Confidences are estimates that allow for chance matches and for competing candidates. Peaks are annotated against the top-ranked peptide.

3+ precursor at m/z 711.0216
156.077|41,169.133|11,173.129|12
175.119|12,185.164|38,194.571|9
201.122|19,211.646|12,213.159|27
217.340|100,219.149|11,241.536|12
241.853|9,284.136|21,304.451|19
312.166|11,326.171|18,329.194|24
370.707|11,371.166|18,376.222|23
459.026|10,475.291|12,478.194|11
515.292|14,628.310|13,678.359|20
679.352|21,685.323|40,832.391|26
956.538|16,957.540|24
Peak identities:
156.08  y1
685.32  y8
185.16  a2
213.16  b2
832.39  y9
376.22  b3
284.14  y3
371.17  y4
628.31  y7
475.29  b4
478.19  internal FSQD
Sequences that fit:
1. LVYVFSQDFTVFGGSLSGAH	high
Backbone bonds with an ion: 9 of 19; Protein: Propionyl-CoA carboxylase beta chain, mitochondrial (PCCB, P05166); Protein's organism: Homo sapiens; Measured neutral mass: 2130.043 Da; Residues whose order the peaks leave open: L1-V2, F5-V11, G14-L16, G18-A19

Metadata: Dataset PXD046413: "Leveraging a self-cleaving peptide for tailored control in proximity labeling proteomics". The sample was prepared from Homo sapiens. Conditions of this sample: material: cells; extract: streptavidin pull-down of biotinylated proteins. Digestion enzyme: trypsin. Run on Q Exactive HF. Fragments with a clear isotope pattern were recalculated as singly charged ions.